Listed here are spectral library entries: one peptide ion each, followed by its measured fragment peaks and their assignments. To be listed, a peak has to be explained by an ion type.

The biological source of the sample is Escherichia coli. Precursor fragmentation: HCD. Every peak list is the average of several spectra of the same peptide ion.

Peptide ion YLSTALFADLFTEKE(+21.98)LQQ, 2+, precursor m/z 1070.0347
147.076 : 16 y1
201.123 : 12 internal LS
242.150 : 22 internal LQ
249.160 : 100 a2
257.124 : 31 y2-H2O
258.108 : 36 y2-NH3
275.135 : 15 y2
277.155 : 64 b2
286.176 : 8 internal TAL
346.177 : 16 b3-H2O
364.187 : 24 b3
508.275 : 15 a5
518.261 : 33 b5-H2O
536.271 : 29 b5
539.245 : 26 y4
631.343 : 12 b6-H2O
649.352 : 16 b6
667.339 : 12 y5
876.432 : 12 b15++
897.430 : 16 y7
931.955 : 13 y16++
932.472 : 11 y16++ iso1
1044.495 : 22 y8
1061.530 : 9 precursor-NH3++
1157.583 : 26 y9
1272.606 : 42 y10
1490.715 : 90 y12
1603.793 : 46 y13
1674.837 : 22 y14
1751.849 : 11 b15
1752.861 : 13 b15 iso1
1862.914 : 20 y16
Reliability: very strong, 99%

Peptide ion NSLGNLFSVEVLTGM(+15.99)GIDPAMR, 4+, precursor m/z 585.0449
120.081 : 4 immonium F
175.120 : 15 y1
202.083 : 7 b2
297.156 : 5 b3-H2O
306.159 : 6 y2
315.167 : 9 b3
469.206 : 7 b5-NH3
474.251 : 100 y4
486.230 : 6 b5
571.319 : 4 a6
581.303 : 4 b6-H2O
582.290 : 14 b6-NH3
589.278 : 14 y5
599.317 : 16 b6
729.358 : 10 b7-NH3
746.382 : 5 b7
759.385 : 22 y7
1143.573 : 5 b11-NH3
1160.606 : 12 b11
Reliability: very strong, 99%